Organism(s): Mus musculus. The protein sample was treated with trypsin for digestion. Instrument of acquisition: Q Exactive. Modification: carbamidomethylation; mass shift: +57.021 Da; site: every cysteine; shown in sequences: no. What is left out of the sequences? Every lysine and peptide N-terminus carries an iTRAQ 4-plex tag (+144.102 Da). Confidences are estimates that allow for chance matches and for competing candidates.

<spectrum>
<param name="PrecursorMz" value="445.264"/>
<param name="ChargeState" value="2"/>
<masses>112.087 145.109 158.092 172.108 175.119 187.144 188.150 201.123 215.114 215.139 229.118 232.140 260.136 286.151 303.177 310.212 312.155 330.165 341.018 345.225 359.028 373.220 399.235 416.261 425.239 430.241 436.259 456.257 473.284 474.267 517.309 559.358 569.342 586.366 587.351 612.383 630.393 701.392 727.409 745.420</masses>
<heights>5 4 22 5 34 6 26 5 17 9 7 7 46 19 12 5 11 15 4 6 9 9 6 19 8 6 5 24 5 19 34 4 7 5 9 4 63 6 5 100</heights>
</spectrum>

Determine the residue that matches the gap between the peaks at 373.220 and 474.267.
They sit 101.047 apart, and that matches threonine (T) (residue mass 101.048).

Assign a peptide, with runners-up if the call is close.
DLTLAGR
Estimated confidence: near certain
Lower-ranked matches: none close

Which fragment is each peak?
imm R-17 112.087
cleaved tag 145.109
y1-17 158.092
y1 175.119
int. LT-28 187.144
y2-17 215.114
int. LT 215.139
y2 232.140
b1 260.136
y3-17 286.151
y3 303.177
a2 345.225
b2 373.220
y4-17 399.235
y4 416.261
precursor-18(2+) 436.259
b3-18 456.257
b3 474.267
y5 517.309
a4 559.358
b4-18 569.342
b4 587.351
y6-18 612.383
y6 630.393

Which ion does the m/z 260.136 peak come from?
m/z: 260.136 | Ion: b1 | Description: the first residue (D), charge 1+